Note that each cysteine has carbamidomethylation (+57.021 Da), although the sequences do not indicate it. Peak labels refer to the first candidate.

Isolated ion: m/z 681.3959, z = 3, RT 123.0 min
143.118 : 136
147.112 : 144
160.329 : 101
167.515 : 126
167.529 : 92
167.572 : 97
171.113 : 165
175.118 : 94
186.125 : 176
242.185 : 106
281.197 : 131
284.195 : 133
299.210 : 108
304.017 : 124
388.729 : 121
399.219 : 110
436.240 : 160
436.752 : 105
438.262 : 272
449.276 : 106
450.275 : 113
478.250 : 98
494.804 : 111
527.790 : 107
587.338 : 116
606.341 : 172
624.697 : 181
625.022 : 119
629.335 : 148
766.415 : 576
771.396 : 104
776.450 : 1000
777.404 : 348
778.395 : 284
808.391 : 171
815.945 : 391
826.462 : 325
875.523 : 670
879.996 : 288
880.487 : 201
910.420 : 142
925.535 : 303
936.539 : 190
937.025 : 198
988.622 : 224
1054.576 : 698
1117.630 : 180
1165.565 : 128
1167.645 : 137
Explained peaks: 143.118 is int GI-CO, 147.112 is y1, 171.113 is int GI, 242.185 is a3, 388.729 is y7++, 438.262 is y8++, 478.250 is y4, 494.804 is y9++, 527.790 is b10++, 606.341 is y5, 776.450 is y7, 875.523 is y8, 925.535 is b9, 1054.576 is b10, 1117.630 is y10, 1167.645 is b11
Suggested sequence: GVIKVGEEIEIVGIKETTK
Certainty: very likely, 85%
Competing matches: other, long shot, 15%
Mods: none
Intensity explained: 43%
Protein: Elongation factor Tu (tuf, A0A9E4JWK0)
Location: 237-255
Neutral mass: 2041.166 Da
Stretches of unproven order: G1-I9, G13-I14, E16-T18

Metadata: Experimental condition: organism: Loripes orbiculatus with symbionts (Candidatus Thiodiazotropha taylori, Shewanella sp.); material: gill tissue; setting: intertidal seagrass sediment. Protease: trypsin. The spectra come from Q Exactive HF, and fragmentation was by HCD.